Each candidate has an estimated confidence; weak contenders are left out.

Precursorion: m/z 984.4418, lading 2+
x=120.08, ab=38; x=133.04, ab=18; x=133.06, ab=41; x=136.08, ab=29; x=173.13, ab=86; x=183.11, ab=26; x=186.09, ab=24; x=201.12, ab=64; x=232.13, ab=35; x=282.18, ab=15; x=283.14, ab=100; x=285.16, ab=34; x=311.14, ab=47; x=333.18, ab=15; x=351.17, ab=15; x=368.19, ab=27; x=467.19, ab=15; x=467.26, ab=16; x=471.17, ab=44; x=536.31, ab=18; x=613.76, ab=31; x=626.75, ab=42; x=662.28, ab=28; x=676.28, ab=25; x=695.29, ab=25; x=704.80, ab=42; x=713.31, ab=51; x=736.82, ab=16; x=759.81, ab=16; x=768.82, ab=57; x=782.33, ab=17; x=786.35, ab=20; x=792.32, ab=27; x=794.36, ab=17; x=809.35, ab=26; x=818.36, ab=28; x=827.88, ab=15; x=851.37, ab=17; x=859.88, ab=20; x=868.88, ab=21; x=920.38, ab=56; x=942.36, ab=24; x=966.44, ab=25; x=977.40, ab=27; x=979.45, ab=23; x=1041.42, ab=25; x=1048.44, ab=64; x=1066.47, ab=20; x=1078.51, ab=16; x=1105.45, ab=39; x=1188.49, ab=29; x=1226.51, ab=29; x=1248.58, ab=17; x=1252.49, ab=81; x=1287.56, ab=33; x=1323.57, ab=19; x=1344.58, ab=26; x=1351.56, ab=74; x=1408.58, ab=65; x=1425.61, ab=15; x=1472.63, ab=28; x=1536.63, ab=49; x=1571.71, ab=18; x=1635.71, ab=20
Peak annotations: y1 (133.06), y2 (232.13), y3 (333.18), b2 (311.14), b3 (471.17), b6 (792.32), b7 (920.38), b8 (977.40), b9 (1048.44), b10 (1105.45), b11 (1252.49), b11++ (626.75), b12 (1351.56), b12++ (676.28), b13 (1408.58), b13++ (704.80), b14 (1536.63), b14++ (768.82), b15 (1635.71), b15++ (818.36), b16++ (868.88), b11-CH4SO (1188.49), b12-CH4SO (1287.56), b13-CH4SO (1344.58), b14-H2O++ (759.81), b15-CH4SO (1571.71), b15-H2O++ (809.35), b16-H2O++ (859.88), a2 (283.14), a12 (1323.57), internal VT-CO (173.13), internal VT-H2O (183.11), internal QG (186.09), internal VT (201.12), internal VGQ (285.16), imm(F) (120.08), imm(C(cam)) (133.04), imm(Y) (136.08)
Proposed peptide: FYC(cam)SPHQGAGM(ox)VGQVTVN (99%)
Modifications: carbamidomethylation on C3 and oxidation on M11 | Share of listed intensity explained: 73% | Bonds covered: 14 of 17 | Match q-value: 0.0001 | Precursor neutral mass: 1966.869 Da

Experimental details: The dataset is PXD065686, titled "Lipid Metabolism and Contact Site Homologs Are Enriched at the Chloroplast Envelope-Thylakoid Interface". The sample derives from Lathyrus oleraceus. Recorded for this sample: material: chloroplast membrane fraction; extract: sucrose gradient membrane fraction, in-gel tryptic digest. The protein sample was treated with trypsin for digestion. The instrument in this experiment was Orbitrap Eclipse.